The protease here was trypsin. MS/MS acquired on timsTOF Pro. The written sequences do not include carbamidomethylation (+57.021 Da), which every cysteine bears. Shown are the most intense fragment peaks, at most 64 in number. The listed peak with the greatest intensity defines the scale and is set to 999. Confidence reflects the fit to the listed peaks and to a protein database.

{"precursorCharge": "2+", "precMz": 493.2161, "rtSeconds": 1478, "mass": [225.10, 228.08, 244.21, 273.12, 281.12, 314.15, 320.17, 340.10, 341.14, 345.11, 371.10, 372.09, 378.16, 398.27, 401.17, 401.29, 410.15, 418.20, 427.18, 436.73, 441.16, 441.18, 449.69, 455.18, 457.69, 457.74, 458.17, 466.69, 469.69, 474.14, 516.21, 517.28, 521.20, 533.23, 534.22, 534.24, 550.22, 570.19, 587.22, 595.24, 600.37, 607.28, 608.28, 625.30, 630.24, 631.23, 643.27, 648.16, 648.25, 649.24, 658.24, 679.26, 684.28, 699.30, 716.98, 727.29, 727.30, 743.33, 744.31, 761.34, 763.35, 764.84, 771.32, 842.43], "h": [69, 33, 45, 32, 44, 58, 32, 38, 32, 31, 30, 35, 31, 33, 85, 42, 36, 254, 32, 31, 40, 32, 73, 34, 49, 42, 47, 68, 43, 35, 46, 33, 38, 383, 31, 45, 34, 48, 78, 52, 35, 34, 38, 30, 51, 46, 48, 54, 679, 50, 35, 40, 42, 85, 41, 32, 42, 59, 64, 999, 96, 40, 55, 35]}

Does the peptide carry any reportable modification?
No reportable modification.

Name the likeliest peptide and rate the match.
SHLDDNER [98%]

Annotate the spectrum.
mz,ion
418.20,y3 +NER
533.23,y4 +D
648.25,y5 +D
761.34,y6 +L
449.69,y7(2+) +H
225.10,b2 +SH
401.17,y3-NH3
630.24,y5-H2O
631.23,y5-NH3
743.33,y6-H2O
744.31,y6-NH3
441.18,y7-NH3(2+)
320.17,b3-H2O
550.22,b5-H2O
474.14,internal DDNE